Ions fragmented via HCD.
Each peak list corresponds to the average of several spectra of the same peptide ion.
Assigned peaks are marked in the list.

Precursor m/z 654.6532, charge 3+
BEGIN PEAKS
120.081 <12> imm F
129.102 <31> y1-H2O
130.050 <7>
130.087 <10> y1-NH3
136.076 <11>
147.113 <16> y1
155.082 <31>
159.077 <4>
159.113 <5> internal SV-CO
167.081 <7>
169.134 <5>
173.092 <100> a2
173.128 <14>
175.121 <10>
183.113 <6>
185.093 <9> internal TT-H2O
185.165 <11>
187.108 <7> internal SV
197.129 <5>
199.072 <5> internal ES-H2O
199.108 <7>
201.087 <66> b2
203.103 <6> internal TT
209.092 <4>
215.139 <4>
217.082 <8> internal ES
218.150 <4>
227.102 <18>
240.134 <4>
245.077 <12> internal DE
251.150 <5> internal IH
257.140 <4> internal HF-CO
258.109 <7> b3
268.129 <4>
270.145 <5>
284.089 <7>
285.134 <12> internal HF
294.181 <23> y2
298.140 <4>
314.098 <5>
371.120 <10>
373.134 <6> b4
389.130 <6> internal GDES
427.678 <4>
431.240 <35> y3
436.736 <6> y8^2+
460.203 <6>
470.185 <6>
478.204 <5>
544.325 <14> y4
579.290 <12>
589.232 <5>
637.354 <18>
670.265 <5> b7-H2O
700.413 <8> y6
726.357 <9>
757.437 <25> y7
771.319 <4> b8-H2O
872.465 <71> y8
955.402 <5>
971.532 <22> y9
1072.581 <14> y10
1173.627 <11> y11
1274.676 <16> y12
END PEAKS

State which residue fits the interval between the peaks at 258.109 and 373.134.
Between the peaks lies a gap of 115.025, matching aspartate (D), for which the residue mass is 115.027.

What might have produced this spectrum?
AEGDESVTTTVN[Deamidated]GGVIHFK (prob. 99%)

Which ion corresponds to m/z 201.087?
At m/z 201.087 the ion is b2, which denotes the first 2 residues (AE), charge 1+.